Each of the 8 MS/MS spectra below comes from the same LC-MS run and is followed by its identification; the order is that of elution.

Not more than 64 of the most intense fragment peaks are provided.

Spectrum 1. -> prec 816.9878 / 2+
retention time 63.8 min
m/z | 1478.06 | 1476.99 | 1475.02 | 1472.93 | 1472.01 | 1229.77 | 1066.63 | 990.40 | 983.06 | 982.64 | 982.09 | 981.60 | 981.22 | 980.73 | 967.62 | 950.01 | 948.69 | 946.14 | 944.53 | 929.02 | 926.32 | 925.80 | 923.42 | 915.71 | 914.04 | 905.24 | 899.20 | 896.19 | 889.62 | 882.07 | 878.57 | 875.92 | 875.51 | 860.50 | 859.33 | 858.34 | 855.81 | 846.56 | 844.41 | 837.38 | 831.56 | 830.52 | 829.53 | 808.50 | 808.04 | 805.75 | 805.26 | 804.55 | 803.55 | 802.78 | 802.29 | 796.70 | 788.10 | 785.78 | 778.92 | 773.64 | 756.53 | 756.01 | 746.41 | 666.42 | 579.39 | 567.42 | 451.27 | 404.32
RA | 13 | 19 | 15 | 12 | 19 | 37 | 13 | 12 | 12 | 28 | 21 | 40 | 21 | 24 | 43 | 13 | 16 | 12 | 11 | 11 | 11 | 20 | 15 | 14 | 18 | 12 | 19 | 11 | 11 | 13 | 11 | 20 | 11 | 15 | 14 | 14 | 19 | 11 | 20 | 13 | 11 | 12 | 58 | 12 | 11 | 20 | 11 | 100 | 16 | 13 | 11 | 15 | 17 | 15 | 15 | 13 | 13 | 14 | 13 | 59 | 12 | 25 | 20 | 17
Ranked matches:
  [TMTpro]-VYVYPQQK[TMTpro] (secure)
Intensity explained: 34% | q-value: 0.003 | Species: Macaca mulatta
Annotation:
ion	m/z
y1	451.27
y2	579.39
y4	804.55
y5	967.62
y6	1066.63
y7	1229.77
b1	404.32
b2	567.42
b3	666.42
b4	829.53
precursor-H2O++	808.04
b4 isotope	830.52

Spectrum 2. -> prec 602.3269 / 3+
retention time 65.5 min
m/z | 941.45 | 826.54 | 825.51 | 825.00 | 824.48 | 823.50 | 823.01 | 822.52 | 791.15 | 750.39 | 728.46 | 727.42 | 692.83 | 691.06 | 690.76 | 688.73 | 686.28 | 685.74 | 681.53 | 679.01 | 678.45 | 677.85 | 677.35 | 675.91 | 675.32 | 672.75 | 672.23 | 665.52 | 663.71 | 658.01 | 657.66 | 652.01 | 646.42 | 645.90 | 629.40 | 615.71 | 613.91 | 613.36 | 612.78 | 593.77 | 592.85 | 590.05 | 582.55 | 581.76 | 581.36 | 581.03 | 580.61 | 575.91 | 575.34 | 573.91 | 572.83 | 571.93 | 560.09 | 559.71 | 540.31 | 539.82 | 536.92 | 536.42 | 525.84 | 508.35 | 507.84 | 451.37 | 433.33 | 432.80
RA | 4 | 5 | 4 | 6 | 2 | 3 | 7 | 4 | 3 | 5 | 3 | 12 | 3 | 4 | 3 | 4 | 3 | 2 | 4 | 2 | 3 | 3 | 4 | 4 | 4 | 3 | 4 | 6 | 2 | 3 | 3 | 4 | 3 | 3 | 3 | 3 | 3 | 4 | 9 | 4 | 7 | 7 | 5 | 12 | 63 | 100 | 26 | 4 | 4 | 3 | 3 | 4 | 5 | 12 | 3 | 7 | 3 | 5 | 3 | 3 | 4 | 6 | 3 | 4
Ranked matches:
  [TMTpro]-AM[Oxidation]SAM[Oxidation]IHFEK[TMTpro] (probable)
Intensity explained: 11% | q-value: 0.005
Annotation:
ion	m/z
y1	451.37
y2	580.61
y3	727.42
b4	681.53
y3 isotope	728.46

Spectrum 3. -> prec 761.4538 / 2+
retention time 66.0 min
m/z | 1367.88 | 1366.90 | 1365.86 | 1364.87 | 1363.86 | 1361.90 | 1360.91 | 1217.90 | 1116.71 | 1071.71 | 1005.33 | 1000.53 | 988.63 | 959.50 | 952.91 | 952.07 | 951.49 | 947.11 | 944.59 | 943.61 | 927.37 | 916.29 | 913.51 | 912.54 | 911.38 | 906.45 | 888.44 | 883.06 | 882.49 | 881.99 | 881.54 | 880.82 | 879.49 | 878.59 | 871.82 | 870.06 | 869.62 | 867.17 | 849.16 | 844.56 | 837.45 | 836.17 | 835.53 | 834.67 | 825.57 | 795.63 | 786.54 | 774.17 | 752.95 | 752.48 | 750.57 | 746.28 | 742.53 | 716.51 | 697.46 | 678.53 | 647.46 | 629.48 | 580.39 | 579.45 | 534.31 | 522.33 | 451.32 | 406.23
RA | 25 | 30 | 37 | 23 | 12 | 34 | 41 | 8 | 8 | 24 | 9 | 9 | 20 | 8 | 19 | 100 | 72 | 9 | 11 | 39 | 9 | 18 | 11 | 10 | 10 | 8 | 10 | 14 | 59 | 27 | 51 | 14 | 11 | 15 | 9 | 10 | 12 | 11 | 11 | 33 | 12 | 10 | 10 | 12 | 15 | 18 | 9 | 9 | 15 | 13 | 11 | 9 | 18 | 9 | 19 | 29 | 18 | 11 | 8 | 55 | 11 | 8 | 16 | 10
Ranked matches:
  [TMTpro]-TQYFVGAK[TMTpro] (secure)
Intensity explained: 26% | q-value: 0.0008
Annotation:
ion	m/z
y1	451.32
y2	522.33
y3	579.45
y4	678.53
y5	825.57
y6	988.63
y7	1116.71
b1	406.23
b2	534.31
b3	697.46
b4	844.56
b5	943.61
b6	1000.53
b7	1071.71
precursor-H2O++	752.48
y3 isotope	580.39
b5 isotope	944.59

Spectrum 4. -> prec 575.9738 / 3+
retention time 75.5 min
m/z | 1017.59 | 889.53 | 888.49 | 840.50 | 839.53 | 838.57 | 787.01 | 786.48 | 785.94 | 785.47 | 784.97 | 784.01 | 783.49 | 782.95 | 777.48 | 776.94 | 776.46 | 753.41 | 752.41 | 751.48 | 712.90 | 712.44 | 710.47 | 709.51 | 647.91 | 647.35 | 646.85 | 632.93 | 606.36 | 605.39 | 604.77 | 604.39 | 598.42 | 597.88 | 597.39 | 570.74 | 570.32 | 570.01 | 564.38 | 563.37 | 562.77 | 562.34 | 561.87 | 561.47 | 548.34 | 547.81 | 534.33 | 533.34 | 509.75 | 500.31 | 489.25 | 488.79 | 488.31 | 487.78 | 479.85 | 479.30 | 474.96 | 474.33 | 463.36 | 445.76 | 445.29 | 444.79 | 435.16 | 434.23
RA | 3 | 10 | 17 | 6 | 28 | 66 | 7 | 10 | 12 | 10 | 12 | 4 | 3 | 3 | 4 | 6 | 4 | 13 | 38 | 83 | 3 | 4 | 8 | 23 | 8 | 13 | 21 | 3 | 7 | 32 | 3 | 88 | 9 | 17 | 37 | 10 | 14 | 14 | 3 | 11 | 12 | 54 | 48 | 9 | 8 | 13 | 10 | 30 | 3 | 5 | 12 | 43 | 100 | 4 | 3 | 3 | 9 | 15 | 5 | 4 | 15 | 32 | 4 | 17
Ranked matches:
  [TMTpro]-SAVFEHFAVMQR (secure)
Intensity explained: 62% | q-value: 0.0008
Annotation:
ion	m/z
y3	434.23
y4	533.34
y5	604.39
y6	751.48
y7	888.49
y7++	444.79
y8	1017.59
b2	463.36
b4	709.51
b5	838.57
b6++	488.31
b7++	561.87
b8++	597.39
b9++	646.85
b10++	712.44
b11++	776.46
y8-H2O++	500.31
b6-H2O++	479.30
precursor-H2O+++	570.32
y3 isotope	435.16
y4 isotope	534.33
b4 isotope	710.47
y6 isotope	752.41
b5 isotope	839.53
y7 isotope	889.53

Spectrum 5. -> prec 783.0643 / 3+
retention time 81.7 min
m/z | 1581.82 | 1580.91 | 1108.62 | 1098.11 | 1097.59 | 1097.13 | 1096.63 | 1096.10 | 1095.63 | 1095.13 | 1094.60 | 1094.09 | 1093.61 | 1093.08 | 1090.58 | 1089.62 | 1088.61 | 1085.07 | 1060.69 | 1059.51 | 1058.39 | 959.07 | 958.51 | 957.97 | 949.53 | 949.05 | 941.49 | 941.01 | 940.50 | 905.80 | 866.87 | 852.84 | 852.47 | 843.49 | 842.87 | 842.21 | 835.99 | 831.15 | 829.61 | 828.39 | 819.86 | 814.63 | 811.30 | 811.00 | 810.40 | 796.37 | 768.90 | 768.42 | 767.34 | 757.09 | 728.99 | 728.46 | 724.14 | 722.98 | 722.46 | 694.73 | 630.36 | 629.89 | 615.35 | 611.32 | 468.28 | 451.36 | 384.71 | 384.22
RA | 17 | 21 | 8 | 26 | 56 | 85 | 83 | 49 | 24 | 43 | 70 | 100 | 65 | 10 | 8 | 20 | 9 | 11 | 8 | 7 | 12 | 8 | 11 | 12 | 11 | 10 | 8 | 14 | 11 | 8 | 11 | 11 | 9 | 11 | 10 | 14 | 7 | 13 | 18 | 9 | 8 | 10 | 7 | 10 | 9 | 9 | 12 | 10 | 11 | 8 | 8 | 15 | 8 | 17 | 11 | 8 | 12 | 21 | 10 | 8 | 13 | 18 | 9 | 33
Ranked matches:
  [TMTpro]-YFLTMEMGSTDC[Carbamidomethyl]RK[TMTpro] (probable)
Intensity explained: 19% | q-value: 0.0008
Annotation:
ion	m/z
y1	451.36
y3++	384.22
y8++	629.89
y9++	694.73
y11++	810.40
y12++	866.87
b1	468.28
b2	615.35
b3	728.46
b4	829.61
b6	1089.62
b11	1580.91
b13++	949.05
b6 isotope	1090.58
b11 isotope	1581.82

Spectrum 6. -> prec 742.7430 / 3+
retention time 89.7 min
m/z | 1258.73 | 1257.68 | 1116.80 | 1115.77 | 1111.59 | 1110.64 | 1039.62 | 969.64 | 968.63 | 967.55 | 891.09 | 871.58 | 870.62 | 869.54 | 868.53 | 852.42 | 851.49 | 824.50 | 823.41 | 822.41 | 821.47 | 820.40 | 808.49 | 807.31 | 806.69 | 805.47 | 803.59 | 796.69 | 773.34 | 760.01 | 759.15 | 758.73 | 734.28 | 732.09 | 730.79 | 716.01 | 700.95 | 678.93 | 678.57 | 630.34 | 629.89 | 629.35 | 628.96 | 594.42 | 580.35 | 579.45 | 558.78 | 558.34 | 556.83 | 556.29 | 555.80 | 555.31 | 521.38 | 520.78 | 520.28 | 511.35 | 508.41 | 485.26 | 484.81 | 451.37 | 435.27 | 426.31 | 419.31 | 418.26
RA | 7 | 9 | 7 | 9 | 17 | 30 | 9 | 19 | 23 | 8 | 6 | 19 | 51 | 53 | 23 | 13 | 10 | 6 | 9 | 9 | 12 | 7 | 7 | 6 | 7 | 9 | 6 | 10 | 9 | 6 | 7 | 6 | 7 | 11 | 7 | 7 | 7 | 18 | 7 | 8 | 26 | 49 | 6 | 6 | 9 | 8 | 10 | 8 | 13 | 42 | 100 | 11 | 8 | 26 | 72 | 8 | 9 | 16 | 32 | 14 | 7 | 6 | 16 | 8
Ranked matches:
  [TMTpro]-FLFASVM[Oxidation]ADK[TMTpro]DTTR (probable)
Intensity explained: 32% | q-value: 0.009
Annotation:
ion	m/z
y6	1039.62
y6++	520.28
y7	1110.64
y7++	555.80
y8	1257.68
y8++	629.35
y9++	678.93
b7++	558.78
b8++	594.42
y7 isotope	1111.59
y8 isotope	1258.73

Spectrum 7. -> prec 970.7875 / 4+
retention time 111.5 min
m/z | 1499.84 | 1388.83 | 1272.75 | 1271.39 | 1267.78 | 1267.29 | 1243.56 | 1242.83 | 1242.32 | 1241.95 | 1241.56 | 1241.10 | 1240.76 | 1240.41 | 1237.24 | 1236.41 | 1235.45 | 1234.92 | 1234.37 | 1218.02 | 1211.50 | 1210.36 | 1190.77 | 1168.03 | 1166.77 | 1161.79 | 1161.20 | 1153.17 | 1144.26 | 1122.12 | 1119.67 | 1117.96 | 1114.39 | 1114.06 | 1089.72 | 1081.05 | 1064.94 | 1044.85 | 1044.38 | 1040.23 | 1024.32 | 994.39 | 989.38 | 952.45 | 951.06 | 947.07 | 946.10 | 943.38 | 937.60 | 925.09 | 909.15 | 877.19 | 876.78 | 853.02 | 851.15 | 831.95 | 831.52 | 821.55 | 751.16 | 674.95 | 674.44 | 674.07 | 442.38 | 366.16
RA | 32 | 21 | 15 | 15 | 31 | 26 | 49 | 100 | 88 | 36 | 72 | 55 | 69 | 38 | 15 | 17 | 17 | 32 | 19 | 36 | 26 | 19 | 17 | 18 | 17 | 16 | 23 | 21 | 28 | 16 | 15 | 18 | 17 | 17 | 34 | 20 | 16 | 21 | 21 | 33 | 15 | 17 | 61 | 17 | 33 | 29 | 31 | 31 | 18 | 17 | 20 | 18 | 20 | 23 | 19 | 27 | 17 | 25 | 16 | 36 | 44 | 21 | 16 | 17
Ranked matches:
  [TMTpro]-VQALEEANNDLENK[TMTpro]IQDWYDK[TMTpro]K[TMTpro] (probable)
Intensity explained: 10% | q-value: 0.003
Annotation:
ion	m/z
y2++	442.38
y4	1161.79
y5++	674.44
y15+++	946.10
b10	1388.83
b17++	1267.29
b21+++	1144.26

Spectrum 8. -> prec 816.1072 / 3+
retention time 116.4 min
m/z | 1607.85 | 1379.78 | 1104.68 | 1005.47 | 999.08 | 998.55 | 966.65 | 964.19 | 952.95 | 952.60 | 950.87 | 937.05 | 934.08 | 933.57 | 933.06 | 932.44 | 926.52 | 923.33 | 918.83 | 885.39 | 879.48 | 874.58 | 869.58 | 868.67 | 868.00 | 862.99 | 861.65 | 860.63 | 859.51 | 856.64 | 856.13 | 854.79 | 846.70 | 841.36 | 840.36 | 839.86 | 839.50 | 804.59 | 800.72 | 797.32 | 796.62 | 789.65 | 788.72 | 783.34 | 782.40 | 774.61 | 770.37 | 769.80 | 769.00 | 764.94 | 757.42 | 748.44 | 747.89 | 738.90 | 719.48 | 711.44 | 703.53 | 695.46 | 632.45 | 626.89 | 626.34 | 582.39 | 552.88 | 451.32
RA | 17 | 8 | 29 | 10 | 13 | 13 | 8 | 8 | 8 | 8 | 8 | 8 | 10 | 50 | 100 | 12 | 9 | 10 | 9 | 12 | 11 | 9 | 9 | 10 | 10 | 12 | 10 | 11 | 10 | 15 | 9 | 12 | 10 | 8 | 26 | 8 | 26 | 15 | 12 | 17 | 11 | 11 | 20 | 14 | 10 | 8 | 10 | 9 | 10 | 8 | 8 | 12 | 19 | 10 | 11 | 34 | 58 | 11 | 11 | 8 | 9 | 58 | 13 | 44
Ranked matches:
  [TMTpro]-LWGTQDVFQDIQEMK[TMTpro] (secure)
Intensity explained: 43% | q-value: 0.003 | Species: Macaca mulatta
Annotation:
ion	m/z
y1	451.32
y2	582.39
y3	711.44
y4	839.50
y5	952.60
b6	1005.47
b7	1104.68
b7++	552.88
b8++	626.34
b9	1379.78
b10++	747.89
b11	1607.85
b11++	804.59
b12++	868.67
b13++	933.06
b14++	998.55
b10-H2O++	738.90
b12-H2O++	859.51

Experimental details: Source organism: Macaca mulatta. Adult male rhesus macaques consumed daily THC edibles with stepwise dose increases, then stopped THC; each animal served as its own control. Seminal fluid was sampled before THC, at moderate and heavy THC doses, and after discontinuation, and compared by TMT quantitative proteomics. The digest was prepared with trypsin. The data come from Orbitrap Fusion. MS2 resolution: low (0.5 m/z tolerance).